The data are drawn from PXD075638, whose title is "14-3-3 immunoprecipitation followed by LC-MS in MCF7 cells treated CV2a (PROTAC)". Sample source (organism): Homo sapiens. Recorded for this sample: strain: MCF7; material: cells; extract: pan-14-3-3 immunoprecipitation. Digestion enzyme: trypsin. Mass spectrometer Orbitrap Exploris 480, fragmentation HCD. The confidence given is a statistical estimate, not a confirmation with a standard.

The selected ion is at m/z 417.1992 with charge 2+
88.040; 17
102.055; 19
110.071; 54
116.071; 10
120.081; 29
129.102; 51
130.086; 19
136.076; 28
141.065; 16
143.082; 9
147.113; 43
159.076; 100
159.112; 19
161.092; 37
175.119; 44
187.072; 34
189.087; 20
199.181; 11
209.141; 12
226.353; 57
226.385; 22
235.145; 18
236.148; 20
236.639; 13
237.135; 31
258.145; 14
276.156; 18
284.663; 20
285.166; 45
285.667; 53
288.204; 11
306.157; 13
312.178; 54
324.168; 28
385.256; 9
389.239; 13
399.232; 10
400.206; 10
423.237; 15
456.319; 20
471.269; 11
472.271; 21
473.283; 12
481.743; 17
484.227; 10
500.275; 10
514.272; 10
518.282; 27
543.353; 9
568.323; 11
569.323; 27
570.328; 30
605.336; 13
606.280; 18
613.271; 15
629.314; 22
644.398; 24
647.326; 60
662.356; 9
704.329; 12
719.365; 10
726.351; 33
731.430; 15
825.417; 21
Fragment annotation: 159.08: a2, 647.33: y5, 129.10: y1-H2O, 147.11: y1, 187.07: b2, 324.17: y5++, 518.28: y4, 629.31: y5-H2O, 130.09: y1-NH3, 102.06: imm E, 276.16: y2, 88.04: a1, 258.15: y2-H2O, 389.24: y3, 500.28: y4-H2O
Candidate: DAEELEK
Confidence: 99%
Other possibilities: none
Chemical formula: C34H56N8O16
Matched intensity: 31%
Bonds covered: 5 of 6
From protein: Spectrin alpha chain, non-erythrocytic 1 (SPTAN1, Q13813)
Observed mass: 832.384 Da
Looks chimeric with: VSVHVIEGDHR (3+, m/z 416.55): 175.12: y1, 312.18: y2, 423.24: b4, 484.23: y4, 613.27: y5, 726.35: y6